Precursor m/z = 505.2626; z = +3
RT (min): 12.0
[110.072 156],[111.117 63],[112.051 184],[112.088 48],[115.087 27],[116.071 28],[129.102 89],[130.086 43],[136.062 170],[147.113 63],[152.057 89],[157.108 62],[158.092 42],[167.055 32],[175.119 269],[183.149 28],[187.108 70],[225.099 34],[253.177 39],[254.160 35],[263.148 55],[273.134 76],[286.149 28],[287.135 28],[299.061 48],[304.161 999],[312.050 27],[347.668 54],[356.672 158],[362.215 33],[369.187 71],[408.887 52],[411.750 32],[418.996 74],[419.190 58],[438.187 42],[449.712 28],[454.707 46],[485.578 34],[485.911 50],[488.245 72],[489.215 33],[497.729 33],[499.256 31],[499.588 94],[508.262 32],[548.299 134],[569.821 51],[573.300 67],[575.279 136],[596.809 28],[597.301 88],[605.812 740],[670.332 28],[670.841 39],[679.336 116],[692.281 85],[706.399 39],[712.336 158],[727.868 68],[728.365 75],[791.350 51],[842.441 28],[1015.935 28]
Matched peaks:
175.12	y1
304.16	y2
419.19	y3
692.28	y6
791.35	y7
573.30	y10++
679.34	y12++
254.16	b2
369.19	b3
263.15	b4++
362.22	b6++
411.75	b7++
548.30	b10++
605.81	b11++
670.33	b12++
157.11	y1-H2O
158.09	y1-NH3
286.15	y2-H2O
287.14	y2-NH3
508.26	b4-NH3
706.40	b6-NH3
596.81	b11-H2O++
597.30	b11-NH3++
499.26	prec-H2O+++
499.59	prec-NH3+++
112.09	Imm-R-NH3
Possible peptides: {"RPDRVVVGTDDER": "very strong, 99%"}
Modified residues: none
Formula: C61H104N22O23
Calculated mass: 1512.7645 Da
Precursor mass error: +1.0 ppm
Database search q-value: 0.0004
Precursor neutral mass: 1512.766 Da

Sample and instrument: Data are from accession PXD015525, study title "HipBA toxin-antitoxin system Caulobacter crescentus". The sample material stems from Caulobacter vibrioides NA1000. The sample: strain: NA1000; material: cells; genotype: wild type; time: exponential phase; medium: PYE; extract: SCX fraction, IMAC phosphopeptide enrichment. Protein cleavage by trypsin. The measurements used Q Exactive as the mass spectrometer and HCD for fragmentation.